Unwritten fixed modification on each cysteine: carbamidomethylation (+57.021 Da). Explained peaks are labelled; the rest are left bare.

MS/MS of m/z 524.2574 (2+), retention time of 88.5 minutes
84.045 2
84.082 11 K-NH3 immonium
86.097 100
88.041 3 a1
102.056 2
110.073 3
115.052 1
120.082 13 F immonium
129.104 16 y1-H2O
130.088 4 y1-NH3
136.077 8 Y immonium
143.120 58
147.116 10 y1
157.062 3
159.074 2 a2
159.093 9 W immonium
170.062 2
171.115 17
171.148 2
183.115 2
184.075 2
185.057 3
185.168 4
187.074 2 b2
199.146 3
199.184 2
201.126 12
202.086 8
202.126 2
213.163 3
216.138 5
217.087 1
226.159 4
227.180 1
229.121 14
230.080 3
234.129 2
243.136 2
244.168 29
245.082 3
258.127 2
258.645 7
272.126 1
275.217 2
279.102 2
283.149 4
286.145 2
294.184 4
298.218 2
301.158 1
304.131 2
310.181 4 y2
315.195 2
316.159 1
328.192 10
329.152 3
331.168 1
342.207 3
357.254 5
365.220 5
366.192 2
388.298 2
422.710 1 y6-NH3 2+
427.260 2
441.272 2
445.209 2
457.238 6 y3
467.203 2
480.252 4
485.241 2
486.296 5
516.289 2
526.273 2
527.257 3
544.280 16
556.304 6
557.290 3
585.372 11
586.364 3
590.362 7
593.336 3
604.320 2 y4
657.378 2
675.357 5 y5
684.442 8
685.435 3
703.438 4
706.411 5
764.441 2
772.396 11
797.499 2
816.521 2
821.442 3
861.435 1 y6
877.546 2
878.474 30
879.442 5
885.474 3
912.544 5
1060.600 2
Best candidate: DAWAFFYK (leaning, 80%)

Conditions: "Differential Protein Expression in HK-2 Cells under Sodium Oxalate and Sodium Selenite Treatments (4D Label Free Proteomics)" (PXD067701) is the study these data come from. Sample: Homo sapiens. Sample conditions: strain: HK-2; material: cells. Protease used: trypsin. Setup: Q Exactive, HCD.